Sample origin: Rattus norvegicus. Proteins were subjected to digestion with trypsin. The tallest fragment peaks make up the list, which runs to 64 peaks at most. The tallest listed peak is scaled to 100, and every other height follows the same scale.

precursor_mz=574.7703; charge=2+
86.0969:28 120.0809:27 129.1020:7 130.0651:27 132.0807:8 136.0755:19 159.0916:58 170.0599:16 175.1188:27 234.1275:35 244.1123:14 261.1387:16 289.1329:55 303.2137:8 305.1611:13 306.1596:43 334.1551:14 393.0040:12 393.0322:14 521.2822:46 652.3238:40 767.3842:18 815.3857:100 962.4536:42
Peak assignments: 175.12 y1 +R, 521.28 y5, 652.32 y6 +M, 815.39 y7 +Y, 962.45 y8 +F, 334.16 b2 +WF, 305.16 y2-NH3, 306.16 a2, 120.08 immonium F, 136.08 immonium Y, 159.09 immonium W
ID: WFYMGAAFR
ID confidence: 0.99
Modified residues: none
Matched intensity: 62%
Backbone bonds with an ion: 5 of 8
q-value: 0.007
Observed mass: 1147.526 Da
Residues whose order the peaks leave open: G5-F8